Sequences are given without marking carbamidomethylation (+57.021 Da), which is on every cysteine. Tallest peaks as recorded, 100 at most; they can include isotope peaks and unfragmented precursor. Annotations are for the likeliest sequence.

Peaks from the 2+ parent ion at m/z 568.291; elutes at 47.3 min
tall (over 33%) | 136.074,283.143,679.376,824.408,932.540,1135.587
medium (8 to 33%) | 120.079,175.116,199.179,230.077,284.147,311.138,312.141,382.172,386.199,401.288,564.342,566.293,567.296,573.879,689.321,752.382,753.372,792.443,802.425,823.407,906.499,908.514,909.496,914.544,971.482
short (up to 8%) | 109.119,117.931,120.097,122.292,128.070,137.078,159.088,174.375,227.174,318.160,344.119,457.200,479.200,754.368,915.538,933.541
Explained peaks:
679.376 y5
136.074 immonium Y
564.342 y4
792.443 y6
906.499 y7
230.077 b2
175.116 y1
401.288 y3
457.200 b4
344.119 b3
137.078 immonium Y 13C
Top hit: DNNLDYIIR, firm
Modifications: none
Share of listed intensity explained: 24%
Bond coverage: 6 of 8
Source protein: protein-serine/threonine phosphatase (PpD3, Q9VH81)
Taxon: Drosophila melanogaster
Order not fixed by the main ion series: D1-N2

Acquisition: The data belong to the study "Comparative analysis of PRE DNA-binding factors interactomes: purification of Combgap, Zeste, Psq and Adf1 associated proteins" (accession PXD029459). The sample comes from Drosophila melanogaster. Conditions of this sample: strain: S2 cells; material: nuclear extract; extract: immunoprecipitation eluate. The protein sample was treated with trypsin for digestion. Instrument used: Orbitrap Fusion Lumos.